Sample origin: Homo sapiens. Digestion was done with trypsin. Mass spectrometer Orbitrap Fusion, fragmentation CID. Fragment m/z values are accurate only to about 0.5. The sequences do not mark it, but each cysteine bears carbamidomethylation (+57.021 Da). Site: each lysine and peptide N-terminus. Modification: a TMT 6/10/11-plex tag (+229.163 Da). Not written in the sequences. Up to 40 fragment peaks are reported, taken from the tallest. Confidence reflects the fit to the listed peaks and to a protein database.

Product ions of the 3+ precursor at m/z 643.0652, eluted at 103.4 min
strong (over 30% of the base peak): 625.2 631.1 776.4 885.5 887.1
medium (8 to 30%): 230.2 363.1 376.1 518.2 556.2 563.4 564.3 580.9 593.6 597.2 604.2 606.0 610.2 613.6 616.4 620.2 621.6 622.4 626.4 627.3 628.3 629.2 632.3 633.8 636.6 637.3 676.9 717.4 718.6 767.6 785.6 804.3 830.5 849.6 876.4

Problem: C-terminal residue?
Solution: Lysine, K.

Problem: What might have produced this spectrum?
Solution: FNILILYSTTRK (near certain, 99%)

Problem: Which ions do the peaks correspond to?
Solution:
y1 376.1
b3 604.2
y8^2 606.0
y3-NH3 616.4
precursor-H2O^3 637.3
b4 717.4
b4+i 718.6
b11^2 or y11^2 776.4
b5 830.5

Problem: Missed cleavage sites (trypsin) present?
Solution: Yes, 1; the enzyme did not cut after R11.

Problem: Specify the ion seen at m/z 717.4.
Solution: The ion b4 accounts for m/z 717.4: the first 4 residues (FNIL), charge 1+.

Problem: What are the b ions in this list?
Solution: b3, b4 and b5.

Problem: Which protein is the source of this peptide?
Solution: F-box only protein 4 (FBXO4, Q9UKT5), residues 231 to 242.